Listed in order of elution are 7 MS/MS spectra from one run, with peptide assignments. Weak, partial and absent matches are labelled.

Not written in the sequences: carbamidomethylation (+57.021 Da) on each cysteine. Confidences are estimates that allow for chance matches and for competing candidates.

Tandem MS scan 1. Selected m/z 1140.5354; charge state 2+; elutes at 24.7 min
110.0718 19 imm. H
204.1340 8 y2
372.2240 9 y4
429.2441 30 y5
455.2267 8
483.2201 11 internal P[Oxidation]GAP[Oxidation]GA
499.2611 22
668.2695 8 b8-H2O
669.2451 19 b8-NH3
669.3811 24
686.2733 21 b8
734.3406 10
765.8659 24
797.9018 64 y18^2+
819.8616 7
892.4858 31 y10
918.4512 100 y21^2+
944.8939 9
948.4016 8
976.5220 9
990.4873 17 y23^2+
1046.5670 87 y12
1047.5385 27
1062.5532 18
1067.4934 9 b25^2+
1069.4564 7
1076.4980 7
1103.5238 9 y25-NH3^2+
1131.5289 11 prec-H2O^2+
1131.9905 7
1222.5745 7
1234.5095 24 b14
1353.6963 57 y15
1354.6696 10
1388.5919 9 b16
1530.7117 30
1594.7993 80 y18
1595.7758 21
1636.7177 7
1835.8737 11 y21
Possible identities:
1. GENGSP[Oxidation]GAP[Oxidation]GAP[Oxidation]GHPGPP[Oxidation]GPVGPAGK	0.35

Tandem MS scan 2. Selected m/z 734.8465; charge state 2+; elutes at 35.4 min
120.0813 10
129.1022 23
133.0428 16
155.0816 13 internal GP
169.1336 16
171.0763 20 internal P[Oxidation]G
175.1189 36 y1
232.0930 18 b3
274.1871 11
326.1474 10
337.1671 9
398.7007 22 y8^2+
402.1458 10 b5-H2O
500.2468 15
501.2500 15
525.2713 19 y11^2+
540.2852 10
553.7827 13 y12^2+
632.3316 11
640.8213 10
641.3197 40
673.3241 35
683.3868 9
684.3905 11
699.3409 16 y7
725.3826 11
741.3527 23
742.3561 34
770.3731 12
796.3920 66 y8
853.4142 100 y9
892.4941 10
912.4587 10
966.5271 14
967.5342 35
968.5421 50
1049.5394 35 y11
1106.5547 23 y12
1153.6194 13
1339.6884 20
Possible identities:
1. SGSMGPVGPP[Oxidation]GPAGER	0.35

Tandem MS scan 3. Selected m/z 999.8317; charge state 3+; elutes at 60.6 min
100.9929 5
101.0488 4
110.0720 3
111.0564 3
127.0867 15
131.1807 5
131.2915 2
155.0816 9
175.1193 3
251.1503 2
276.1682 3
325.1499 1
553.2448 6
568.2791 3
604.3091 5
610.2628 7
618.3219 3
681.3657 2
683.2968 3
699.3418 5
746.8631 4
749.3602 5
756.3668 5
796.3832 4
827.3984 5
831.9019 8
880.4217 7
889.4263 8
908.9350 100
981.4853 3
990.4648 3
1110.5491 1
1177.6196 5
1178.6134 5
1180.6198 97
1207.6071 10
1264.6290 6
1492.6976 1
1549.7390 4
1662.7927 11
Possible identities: not identified

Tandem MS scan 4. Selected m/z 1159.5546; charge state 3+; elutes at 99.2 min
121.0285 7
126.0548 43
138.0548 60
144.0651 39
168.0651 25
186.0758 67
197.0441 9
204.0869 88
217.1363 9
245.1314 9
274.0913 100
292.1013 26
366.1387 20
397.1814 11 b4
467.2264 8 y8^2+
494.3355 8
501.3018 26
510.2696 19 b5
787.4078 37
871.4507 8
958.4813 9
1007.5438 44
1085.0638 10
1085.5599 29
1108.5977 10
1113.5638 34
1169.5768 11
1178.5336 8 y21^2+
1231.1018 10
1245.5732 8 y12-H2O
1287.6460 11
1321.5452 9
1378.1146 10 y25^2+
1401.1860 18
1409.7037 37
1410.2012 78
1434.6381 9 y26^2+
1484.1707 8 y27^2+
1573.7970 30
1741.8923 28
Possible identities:
1. NNPAIVIIGNN[Deamidated]GQIHYDHQNDGASQALASCQR	0.30
2. NNPAIVIIGN[Deamidated]NGQIHYDHQNDGASQALASCQR	0.05

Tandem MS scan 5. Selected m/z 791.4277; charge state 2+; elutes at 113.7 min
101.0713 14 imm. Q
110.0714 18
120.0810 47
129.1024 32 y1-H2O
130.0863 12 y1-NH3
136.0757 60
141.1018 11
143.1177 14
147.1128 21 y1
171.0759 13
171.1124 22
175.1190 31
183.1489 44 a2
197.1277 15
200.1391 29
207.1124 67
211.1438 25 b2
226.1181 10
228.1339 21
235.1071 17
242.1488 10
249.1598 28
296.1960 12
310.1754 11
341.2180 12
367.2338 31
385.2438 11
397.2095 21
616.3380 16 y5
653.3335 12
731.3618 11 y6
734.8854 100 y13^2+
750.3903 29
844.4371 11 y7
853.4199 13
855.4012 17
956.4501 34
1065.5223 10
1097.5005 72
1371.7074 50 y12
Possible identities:
1. LPPDTTLLDLQNNK	0.90
Elemental formula: C69H116N18O24 | Theoretical neutral mass: 1580.8410 Da | Order not fixed by the main ion series: P3-L7, L10-N13

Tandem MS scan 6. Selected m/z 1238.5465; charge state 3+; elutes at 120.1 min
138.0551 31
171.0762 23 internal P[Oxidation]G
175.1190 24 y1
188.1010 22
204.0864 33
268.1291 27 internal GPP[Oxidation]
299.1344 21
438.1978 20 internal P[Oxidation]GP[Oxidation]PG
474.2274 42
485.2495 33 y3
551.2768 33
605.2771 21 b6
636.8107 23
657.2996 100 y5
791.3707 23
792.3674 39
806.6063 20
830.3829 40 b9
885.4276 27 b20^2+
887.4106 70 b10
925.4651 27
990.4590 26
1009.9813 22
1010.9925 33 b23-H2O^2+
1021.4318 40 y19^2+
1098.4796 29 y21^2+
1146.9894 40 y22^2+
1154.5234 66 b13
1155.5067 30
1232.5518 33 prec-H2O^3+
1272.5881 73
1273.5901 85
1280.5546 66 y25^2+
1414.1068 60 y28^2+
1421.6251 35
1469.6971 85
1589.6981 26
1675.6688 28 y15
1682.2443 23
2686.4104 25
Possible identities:
1. GPQGHQGPAGPP[Oxidation]GP[Oxidation]PGPPGPP[Oxidation]GVSGGGYDFGYDGDFYR	0.20
2. GPQGHQGPAGP[Oxidation]PGPP[Oxidation]GPPGPP[Oxidation]GVSGGGYDFGYDGDFYR	0.20

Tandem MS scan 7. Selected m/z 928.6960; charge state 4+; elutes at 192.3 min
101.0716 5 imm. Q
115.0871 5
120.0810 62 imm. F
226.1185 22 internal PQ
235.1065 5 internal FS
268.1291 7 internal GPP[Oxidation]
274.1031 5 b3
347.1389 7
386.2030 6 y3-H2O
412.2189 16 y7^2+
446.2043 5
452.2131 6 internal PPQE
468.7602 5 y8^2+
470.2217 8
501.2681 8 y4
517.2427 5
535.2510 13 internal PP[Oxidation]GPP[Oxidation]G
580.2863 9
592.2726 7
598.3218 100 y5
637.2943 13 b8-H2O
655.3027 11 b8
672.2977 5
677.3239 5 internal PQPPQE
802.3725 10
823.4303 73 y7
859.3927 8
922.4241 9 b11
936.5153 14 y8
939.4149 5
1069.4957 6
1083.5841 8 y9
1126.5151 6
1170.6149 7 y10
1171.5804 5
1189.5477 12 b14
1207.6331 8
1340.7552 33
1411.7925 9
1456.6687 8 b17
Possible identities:
1. TGDAGPVGPP[Oxidation]GPP[Oxidation]GPP[Oxidation]GPP[Oxidation]GPPSAGFDFSFLPQPPQEK	0.25

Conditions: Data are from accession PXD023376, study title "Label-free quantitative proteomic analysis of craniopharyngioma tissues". This sample is of Homo sapiens origin. Sample details: material: tumor tissue; clinical group: papillary craniopharyngioma. The protease here was trypsin. Acquired on Q Exactive Plus with HCD.